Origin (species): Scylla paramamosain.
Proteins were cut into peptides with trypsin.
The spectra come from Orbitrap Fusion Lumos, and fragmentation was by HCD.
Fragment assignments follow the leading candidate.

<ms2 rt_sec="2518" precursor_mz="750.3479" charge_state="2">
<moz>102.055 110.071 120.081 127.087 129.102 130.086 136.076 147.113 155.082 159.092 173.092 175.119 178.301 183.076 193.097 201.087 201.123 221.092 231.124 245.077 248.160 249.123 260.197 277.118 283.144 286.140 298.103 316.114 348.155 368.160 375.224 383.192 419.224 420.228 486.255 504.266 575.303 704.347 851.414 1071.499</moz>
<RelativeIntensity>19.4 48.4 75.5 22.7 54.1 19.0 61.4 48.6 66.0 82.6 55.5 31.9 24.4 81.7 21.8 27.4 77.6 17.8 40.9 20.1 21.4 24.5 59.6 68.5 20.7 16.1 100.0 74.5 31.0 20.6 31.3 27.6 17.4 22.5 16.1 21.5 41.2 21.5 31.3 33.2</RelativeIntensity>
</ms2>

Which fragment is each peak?
102.06 [a1]; 120.08 [immonium F]; 129.10 [y1-H2O]; 130.09 [y1-NH3]; 136.08 [immonium Y]; 147.11 [y1]; 173.09 [a2]; 183.08 [b2-H2O]; 193.10 [internal GY-CO]; 201.09 [b2]; 221.09 [internal GY]; 245.08 [internal ED]; 249.12 [internal FE-CO]; 260.20 [y2]; 277.12 [internal FE]; 286.14 [internal DIG]; 298.10 [b3-H2O]; 316.11 [b3]; 348.16 [internal FEA]; 368.16 [internal GYF]; 375.22 [y3]; 486.26 [y4-H2O]; 504.27 [y4]; 575.30 [y5]; 704.35 [y6]; 851.41 [y7]; 1071.50 [y9]

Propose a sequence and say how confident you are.
EADIGYFEAEDLK
Chance of being right: 0.99

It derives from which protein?
Transferrin-like domain-containing protein (O3P69_000894, A0AAW0UVA1), residues 118 to 130.

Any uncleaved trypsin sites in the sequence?
No.